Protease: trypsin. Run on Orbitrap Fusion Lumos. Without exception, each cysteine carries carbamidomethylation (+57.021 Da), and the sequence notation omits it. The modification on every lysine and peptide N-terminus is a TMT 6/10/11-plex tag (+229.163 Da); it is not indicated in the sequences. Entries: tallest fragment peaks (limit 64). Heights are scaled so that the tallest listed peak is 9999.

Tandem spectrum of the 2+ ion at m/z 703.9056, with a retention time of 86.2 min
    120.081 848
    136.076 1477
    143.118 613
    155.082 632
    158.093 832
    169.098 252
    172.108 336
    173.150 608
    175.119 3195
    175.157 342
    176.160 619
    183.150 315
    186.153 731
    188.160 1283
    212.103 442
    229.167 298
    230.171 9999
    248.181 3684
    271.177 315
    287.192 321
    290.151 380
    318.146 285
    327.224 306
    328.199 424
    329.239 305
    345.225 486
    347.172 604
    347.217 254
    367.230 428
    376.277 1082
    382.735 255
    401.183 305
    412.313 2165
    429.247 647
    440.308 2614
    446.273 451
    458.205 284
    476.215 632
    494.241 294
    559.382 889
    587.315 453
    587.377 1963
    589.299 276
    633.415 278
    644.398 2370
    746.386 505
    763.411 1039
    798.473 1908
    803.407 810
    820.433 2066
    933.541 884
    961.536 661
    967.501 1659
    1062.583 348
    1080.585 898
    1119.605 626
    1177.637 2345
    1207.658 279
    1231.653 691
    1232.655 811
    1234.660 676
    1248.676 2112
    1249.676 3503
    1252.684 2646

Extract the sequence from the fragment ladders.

A neutral mass of 1405.797 Da follows from the precursor at m/z 703.9056 with charge 2+.

y series read C-terminus first; origin at water plus a proton (19.018):
y1 175.119: +156.101 = R
y3 345.225: +170.106 = possibly A + V, or G + L/I
y4 446.273: +101.048 = T
y ion 763.411: +317.138 = possibly M + W
y ion 820.433: +57.022 = G
y ion 967.501: +147.068 = F
y ion 1080.585: +113.084 = L/I
Remaining mass between the last y ion and MH+: 326.22 = P with the terminal +229.16

b ions, from the N-terminus, starting at a proton (1.007):
b1 327.224: +326.217 = P with the terminal +229.16
b2 440.308: +113.084 = L/I
b3 587.377: +147.069 = F
b4 644.398: +57.021 = G
b6 798.473: +154.075 = possibly G + P
b7 961.536: +163.063 = Y
b8 1062.583: +101.047 = T
b9 1119.605: +57.022 = G
Last b ion to whole peptide (MH+, less water): 269.19 = possibly L/I + R

Between the cleavages of b 1119.605 and y 175.119, by the precursor mass: 113.09 = L/I

What the steps support is PLFG(154.075 Da)YTGLR; they leave the rest open. Mass does not tell L from I, so L stands for either.

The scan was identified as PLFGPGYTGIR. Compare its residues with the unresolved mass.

154.075 Da is PG, whose residues add up to 154.074.
Total: 1405.792 Da calculated, 1405.797 Da from the precursor.

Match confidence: almost certain, 99%
Fragment ions:
ion	m/z
imm. F	120.081
imm. Y	136.076
GP internal	155.082
y1-NH3	158.093
y1	175.119
GPG internal	212.103
whole tag	230.171
y2-NH3	271.177
PGY internal	318.146
b1	327.224
y3-NH3	328.199
y3	345.225
a2	412.313
y4-NH3	429.247
b2	440.308
y4	446.273
PGYTG internal	476.215
a3	559.382
b3	587.377
PGYTGI internal	589.299
b4	644.398
y7-NH3	746.386
y7	763.411
b6	798.473
y8-NH3	803.407
y8	820.433
a7	933.541
b7	961.536
y9	967.501
b8	1062.583
y10	1080.585
b9	1119.605